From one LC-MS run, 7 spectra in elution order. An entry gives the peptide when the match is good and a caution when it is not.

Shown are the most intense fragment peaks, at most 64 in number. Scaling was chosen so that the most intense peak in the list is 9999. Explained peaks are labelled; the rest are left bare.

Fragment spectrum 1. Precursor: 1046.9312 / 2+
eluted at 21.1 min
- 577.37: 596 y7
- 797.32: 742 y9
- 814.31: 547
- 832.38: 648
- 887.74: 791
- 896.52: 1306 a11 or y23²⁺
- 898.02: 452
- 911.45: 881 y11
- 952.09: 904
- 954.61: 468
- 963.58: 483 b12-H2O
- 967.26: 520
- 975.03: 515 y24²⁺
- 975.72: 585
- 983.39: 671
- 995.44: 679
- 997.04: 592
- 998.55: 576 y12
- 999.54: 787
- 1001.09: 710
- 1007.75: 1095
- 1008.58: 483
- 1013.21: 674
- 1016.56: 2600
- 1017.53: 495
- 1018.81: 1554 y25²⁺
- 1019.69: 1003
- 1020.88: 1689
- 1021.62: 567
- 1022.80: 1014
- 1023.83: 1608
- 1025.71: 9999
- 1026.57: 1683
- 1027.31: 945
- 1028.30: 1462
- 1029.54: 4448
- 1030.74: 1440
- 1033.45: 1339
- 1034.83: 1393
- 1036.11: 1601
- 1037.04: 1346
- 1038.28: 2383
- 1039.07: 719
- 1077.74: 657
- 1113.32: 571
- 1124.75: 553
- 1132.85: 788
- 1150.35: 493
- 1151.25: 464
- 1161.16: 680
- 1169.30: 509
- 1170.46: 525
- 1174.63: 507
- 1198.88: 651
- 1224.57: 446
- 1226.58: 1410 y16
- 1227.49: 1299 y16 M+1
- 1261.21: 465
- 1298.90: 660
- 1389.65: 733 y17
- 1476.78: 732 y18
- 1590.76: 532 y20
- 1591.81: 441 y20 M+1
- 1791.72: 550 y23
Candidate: GSR[+0.9840]GGSGGSYGGGGSGGGYGGGSGSR
Assignment confidence: favoured
Close rivals: GSRGGSGGSYGGGGSGGGYGGGSGSR isolated at M+1, outside chance
Protein: Keratin, type I cytoskeletal 9 (KRT9, P35527)

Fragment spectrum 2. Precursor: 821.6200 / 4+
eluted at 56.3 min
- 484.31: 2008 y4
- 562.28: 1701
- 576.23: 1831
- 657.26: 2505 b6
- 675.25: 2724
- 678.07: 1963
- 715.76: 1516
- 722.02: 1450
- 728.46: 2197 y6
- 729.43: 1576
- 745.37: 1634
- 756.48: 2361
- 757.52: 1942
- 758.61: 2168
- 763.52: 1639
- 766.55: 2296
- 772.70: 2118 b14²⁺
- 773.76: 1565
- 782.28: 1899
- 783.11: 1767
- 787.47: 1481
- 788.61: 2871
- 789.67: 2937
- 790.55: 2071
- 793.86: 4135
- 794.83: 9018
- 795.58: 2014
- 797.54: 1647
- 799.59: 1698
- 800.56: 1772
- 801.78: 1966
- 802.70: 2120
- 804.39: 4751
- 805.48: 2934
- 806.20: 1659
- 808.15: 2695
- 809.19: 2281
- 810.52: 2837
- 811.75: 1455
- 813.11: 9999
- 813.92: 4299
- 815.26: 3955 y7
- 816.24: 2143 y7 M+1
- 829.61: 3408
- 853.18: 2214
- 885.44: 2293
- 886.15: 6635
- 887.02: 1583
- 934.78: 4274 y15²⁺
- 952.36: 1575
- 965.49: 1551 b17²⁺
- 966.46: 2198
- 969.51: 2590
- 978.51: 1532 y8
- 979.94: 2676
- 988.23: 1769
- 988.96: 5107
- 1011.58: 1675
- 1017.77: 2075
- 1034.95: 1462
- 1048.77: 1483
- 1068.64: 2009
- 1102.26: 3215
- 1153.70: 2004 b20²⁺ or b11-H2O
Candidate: NSLVDKPFAAKEDQLLC[+57.0215]TDC[+57.0215]YSN[+0.9840]EYSSK
Assignment confidence: probable
Share of listed intensity explained: 15% | Protein: Four and a half LIM domains protein 2 (FHL2, Q14192)

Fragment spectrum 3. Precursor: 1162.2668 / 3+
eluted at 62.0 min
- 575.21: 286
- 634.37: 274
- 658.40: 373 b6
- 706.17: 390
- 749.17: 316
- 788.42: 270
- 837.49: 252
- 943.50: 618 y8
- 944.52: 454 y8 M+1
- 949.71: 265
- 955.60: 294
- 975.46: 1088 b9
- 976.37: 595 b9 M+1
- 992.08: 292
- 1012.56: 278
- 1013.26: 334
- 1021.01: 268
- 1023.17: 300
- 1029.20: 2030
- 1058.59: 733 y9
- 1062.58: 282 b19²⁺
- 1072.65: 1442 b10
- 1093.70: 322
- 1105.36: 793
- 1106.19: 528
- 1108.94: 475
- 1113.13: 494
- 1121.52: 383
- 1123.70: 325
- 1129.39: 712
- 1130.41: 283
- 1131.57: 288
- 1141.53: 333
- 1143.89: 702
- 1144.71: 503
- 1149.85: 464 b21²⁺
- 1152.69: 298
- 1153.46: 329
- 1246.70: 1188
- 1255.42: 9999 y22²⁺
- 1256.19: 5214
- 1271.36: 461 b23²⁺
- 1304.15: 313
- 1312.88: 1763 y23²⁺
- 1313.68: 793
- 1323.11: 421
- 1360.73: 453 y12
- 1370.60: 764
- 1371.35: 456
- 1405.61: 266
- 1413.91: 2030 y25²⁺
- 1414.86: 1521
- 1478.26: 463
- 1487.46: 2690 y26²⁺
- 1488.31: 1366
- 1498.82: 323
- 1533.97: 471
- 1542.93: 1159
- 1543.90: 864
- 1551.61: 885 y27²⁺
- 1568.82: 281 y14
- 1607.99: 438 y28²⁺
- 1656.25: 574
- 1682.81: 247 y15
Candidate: VAVIQFSDDPKVEFLLNAHSSKDEVQNAVQR isolated at M+1
Assignment confidence: favoured
Close rivals: VAVIQFSDDPKVEFLLN[+0.9840]AHSSKDEVQNAVQR, outside chance
Protein: Collagen alpha-3(VI) chain (COL6A3, P12111)

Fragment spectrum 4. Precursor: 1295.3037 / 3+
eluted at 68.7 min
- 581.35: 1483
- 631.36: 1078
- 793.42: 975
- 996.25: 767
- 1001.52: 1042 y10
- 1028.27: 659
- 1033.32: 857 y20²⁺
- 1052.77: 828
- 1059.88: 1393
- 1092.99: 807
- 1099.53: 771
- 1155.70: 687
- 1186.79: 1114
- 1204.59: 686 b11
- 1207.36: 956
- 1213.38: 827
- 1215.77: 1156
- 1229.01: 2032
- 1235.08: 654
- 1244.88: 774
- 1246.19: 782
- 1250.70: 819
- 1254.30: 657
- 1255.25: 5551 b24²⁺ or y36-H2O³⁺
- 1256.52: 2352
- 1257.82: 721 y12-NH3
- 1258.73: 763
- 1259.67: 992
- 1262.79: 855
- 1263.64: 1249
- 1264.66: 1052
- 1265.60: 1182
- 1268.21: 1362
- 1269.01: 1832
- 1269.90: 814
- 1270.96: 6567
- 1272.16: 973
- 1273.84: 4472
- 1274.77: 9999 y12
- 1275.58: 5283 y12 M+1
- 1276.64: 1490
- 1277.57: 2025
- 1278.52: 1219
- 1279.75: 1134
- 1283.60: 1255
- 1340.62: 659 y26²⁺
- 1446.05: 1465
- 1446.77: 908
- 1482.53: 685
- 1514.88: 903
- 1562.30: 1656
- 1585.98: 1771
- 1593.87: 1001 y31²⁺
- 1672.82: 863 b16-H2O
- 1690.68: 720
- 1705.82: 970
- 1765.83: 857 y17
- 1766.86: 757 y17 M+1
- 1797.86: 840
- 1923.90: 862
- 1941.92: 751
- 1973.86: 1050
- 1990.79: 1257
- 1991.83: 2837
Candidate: TYGLM[+15.9949]DSHAVLQISSAKPSDAGTYVC[+57.0215]LAQNALGTAQK isolated at M+1
Assignment confidence: uncertain
Close rivals: TYGLM[+15.9949]DSHAVLQISSAKPSDAGTYVC[+57.0215]LAQN[+0.9840]ALGTAQK, outside chance; TYGLM[+15.9949]DSHAVLQISSAKPSDAGTYVC[+57.0215]LAQ[+0.9840]NALGTAQK, outside chance; TYGLM[+15.9949]DSHAVLQISSAKPSDAGTYVC[+57.0215]LAQNALGTAQ[+0.9840]K, outside chance
Protein: Basement membrane-specific heparan sulfate proteoglycan core protein (HSPG2, P98160)

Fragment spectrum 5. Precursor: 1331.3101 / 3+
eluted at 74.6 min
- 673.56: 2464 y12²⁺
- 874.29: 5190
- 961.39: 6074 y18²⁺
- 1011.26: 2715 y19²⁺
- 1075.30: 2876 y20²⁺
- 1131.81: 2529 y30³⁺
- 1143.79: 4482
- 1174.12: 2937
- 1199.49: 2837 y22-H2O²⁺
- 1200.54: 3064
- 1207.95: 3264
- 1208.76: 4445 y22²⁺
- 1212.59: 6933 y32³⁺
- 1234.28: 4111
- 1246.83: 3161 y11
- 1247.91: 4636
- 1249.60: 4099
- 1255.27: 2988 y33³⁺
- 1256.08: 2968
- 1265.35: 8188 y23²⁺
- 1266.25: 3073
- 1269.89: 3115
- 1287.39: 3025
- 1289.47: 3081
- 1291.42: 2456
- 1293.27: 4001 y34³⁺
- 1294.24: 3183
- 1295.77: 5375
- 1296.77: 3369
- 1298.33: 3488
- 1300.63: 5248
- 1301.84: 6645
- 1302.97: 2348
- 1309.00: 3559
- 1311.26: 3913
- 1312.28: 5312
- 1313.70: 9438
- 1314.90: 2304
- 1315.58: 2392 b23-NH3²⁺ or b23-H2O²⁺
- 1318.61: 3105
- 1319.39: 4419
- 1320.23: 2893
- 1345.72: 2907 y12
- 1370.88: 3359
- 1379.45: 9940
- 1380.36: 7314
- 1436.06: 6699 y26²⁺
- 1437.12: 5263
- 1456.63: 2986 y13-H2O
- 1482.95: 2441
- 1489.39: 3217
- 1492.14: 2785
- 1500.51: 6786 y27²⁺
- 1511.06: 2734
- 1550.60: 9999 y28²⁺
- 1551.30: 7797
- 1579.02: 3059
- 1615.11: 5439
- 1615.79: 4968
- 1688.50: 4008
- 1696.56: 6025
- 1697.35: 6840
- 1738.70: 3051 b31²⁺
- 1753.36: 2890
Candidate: DIENQYETQITQIEHEVSSSGQ[+0.9840]EVQSSAKEVTQLR
Assignment confidence: uncertain
Close rivals: DIENQYETQITQIEHEVSSSGQEVQSSAKEVTQLR isolated at M+1, outside chance; DIENQYETQITQIEHEVSSSGQEVQSSAKEVTQ[+0.9840]LR, outside chance; DIENQYETQITQIEHEVSSSGQEVQ[+0.9840]SSAKEVTQLR, outside chance
Protein: Keratin, type I cytoskeletal 9 (KRT9, P35527)

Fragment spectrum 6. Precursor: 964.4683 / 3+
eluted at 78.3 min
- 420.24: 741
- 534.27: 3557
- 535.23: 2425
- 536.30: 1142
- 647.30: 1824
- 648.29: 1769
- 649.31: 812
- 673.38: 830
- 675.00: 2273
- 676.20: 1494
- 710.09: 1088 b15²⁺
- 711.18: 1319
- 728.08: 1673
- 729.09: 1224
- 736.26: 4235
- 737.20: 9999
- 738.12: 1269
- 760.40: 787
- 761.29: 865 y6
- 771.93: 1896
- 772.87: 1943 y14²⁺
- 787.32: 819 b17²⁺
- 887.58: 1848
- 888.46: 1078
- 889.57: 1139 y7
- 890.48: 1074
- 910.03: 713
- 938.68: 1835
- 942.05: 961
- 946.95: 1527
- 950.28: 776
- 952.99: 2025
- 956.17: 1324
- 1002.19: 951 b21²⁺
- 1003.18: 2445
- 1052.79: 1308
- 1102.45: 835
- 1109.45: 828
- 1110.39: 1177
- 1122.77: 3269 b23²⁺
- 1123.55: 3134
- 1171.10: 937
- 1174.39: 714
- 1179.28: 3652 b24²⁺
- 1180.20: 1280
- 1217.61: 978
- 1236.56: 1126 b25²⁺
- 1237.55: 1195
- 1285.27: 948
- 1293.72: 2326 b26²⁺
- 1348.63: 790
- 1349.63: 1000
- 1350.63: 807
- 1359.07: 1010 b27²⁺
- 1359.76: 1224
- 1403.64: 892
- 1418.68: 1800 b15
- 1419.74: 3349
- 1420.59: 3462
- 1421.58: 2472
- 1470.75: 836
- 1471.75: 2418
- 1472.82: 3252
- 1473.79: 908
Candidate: QGSSGGEVTVEMNAAPGTDLTKLLNDMR
Assignment confidence: probable
Share of listed intensity explained: 18% | Protein: Keratin, type I cytoskeletal 24 (KRT24, Q2M2I5)

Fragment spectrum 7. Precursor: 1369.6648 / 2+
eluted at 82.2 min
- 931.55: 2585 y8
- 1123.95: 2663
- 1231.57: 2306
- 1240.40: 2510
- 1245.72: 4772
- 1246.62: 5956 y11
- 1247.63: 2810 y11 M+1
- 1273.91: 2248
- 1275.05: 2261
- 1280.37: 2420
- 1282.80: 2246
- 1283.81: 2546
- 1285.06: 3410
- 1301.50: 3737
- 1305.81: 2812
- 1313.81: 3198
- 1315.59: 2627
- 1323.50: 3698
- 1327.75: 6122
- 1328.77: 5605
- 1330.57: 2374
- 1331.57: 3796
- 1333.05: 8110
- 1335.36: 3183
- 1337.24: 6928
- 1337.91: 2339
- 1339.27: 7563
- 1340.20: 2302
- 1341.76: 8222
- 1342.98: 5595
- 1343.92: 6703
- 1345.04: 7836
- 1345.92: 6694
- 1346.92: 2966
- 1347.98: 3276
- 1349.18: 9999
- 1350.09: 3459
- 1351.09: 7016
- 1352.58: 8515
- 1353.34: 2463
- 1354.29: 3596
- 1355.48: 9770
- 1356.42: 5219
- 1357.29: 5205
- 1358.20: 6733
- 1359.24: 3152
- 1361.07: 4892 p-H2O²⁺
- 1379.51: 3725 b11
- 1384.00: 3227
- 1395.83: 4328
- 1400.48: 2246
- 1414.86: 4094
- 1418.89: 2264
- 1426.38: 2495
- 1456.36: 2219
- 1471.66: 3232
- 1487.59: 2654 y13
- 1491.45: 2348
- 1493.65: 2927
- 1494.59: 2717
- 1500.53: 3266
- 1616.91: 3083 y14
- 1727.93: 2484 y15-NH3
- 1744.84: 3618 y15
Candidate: YC[+57.0215]GQLQMIQEQISN[+0.9840]LEAQITDVR
Assignment confidence: outside chance
Close rivals: YC[+57.0215]GQLQMIQEQ[+0.9840]ISNLEAQITDVR, outside chance

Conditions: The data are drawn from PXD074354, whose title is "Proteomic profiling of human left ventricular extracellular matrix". In terms of species, the sample is from Homo sapiens. Pooled decellularized ECM extracted with 4 M GuHCl into soluble (deglycosylated, precipitated) and insoluble fractions; urea denaturation, DTT/IAA, Lys-C/trypsin digestion (plus elastase for insoluble), C18 desalting; EASY-nLC 1200 with Exactive Plus Orbitrap. Peptides were generated by digestion with trypsin. Tandem mass spectra were obtained by CID. Low-resolution MS/MS; allow 0.5 m/z on fragment masses.